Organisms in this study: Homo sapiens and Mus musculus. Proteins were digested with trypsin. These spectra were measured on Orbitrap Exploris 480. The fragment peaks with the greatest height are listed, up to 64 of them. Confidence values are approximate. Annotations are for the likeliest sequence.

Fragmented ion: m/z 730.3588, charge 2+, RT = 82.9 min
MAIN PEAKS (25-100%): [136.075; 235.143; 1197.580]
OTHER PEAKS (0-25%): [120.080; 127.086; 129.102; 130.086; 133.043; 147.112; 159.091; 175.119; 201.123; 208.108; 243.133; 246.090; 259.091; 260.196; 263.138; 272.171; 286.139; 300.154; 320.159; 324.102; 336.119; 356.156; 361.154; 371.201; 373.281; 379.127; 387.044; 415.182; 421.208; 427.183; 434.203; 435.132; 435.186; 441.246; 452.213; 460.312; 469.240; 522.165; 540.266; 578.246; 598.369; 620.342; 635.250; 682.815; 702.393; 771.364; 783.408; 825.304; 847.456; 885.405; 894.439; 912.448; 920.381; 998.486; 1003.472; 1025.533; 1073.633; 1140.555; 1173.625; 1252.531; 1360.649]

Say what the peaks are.
- 147.112: y1+
- 260.196: y2+
- 373.281: y3+
- 460.312: y4+
- 620.342: y5+
- 783.408: y6+
- 912.448: y7+
- 1025.533: y8+
- 1140.555: y9+
- 1197.580: y10+
- 1360.649: y11+
- 263.138: b2+
- 320.159: b3+
- 435.186: b4+
- 129.102: y1-H2O+
- 130.086: y1-NH3+
- 894.439: y7-H2O+
- 235.143: a2+
- 201.123: SI internal
- 243.133: IE internal
- 286.139: GDI internal
- 324.102: YC(cam) internal
- 336.119: YGD internal
- 361.154: C(cam)SI internal
- 415.182: GDIE internal
- 133.043: immonium C(cam)
- 136.075: immonium Y

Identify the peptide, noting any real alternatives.
  VYGDIEYC(cam)SIIK, firm, 99%

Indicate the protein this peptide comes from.
RNA-binding protein 45 (RBM45, Q8IUH3, Homo sapiens), residues 142 to 153; it is shared, with other genes numbering 1.

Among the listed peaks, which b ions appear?
b2, b3 and b4.

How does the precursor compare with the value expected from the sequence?
-2.3 ppm, based on a calculated m/z of 730.3605.

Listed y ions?
y1, y2, y3, y4, y5, y6, y7, y8, y9, y10 and y11.